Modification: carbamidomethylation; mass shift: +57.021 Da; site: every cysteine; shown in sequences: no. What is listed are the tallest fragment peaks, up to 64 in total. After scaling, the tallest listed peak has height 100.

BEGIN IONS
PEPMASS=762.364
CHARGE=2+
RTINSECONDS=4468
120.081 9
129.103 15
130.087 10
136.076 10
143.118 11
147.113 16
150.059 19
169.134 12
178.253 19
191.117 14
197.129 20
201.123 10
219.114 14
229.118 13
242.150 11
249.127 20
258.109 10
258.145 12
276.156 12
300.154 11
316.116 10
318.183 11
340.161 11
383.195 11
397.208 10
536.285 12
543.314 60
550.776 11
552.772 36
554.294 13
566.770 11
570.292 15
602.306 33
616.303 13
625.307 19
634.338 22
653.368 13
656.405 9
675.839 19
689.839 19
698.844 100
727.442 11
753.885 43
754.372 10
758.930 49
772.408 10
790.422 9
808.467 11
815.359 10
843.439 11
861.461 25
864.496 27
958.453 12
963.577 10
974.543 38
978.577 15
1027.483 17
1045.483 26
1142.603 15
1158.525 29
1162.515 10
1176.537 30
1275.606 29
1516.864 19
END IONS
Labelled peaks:
imm Y: 136.076
y1: 150.059
b2: 201.123
y2: 249.127
b7: 772.408
b8: 843.439
b9: 958.453
b10-H2O: 1027.483
b10: 1045.483
b11-H2O: 1158.525
b11: 1176.537
b12: 1275.606
Best hit: ISSAIYHADSMVVM (confidence 99%)
Molecular formula: C66H106N16O21S2; Order not shown by the fragments: I1-S2, S3-H7

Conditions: The sample was taken from Moorella thermoacetica ATCC 39073. Experimental condition: strain: ATCC 39073. Cleavage enzyme: trypsin. Spectra from Orbitrap Fusion Lumos, fragmentation method HCD.